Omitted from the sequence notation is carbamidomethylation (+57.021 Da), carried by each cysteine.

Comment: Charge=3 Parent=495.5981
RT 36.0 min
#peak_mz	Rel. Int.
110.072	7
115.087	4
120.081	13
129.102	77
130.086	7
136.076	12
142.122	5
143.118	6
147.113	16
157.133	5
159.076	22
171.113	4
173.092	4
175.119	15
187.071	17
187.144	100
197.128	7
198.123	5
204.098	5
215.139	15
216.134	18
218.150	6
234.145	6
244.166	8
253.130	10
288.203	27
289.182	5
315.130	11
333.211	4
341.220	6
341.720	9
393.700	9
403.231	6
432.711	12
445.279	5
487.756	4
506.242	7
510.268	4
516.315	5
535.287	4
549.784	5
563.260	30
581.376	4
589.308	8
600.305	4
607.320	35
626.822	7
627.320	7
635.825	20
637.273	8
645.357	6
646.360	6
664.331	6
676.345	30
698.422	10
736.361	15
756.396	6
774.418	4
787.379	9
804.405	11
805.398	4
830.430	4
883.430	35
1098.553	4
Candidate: TIATSKFEPTYAR (0.99)
PTMs: none
Elemental formula: C67H105N17O21
Precursor mass error: +3.6 ppm
Share of listed intensity explained: 39%
Bonds covered: 8 of 12
Precursor neutral mass: 1483.772 Da
Identified fragments: 175.119 (y1+); 510.268 (y4+); 607.320 (y5+); 736.361 (y6+); 883.430 (y7+); 1098.553 (y9+); 549.784 (y9++); 600.305 (y10++); 635.825 (y11++); 215.139 (b2+); 589.308 (y5-H2O+); 626.822 (y11-H2O++); 197.128 (b2-H2O+); 187.144 (a2+); 120.081 (immonium F); 136.076 (immonium Y); 627.320 (y11-H2O++ isotope)

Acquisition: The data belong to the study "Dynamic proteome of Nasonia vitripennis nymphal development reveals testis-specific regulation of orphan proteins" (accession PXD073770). organism=Nasonia vitripennis. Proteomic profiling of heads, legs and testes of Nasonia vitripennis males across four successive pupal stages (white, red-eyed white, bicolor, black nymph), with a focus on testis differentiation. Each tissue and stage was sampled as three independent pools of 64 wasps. The protein sample was treated with trypsin for digestion. Instrument used: Q Exactive HF.